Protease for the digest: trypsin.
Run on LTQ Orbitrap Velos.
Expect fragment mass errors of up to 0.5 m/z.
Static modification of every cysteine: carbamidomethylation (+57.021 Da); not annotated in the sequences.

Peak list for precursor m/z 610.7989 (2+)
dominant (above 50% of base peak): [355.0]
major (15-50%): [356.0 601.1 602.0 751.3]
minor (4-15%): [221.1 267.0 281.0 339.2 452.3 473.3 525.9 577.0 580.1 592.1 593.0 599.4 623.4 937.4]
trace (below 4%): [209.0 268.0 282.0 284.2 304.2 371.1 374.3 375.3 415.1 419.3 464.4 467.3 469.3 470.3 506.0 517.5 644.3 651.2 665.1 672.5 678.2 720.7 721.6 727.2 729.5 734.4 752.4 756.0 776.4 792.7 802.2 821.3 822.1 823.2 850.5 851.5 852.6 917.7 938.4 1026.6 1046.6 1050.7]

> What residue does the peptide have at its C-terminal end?
Arginine, i.e. R.

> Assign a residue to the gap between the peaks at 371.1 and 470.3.
With a residue mass of 99.1, valine (V) matches the gap of 99.2.

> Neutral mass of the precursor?
M = (m/z − 1.00728) × 2 = 1219.583 Da.

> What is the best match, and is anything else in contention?
GLLSVQGM[+15.9949]DER (secure, 99%)

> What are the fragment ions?
371.1 b4; 452.3 b5-H2O; 469.3 y8^2+; 470.3 b5; 525.9 y9^2+; 623.4 y5; 734.4 y6-NH3; 751.3 y6; 752.4 y6 M+1; 850.5 y7; 851.5 y7 M+1; 937.4 y8; 938.4 y8 M+1

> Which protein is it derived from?
Uncharacterized protein (POPTR_003G030100v4, A0ACC0T791, Populus trichocarpa), residues 384 to 394 (not unique: other genes encoding it, 2).

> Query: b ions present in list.
b4 and b5.

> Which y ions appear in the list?
y5, y6, y7, y8 and y9.

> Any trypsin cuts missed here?
None were missed.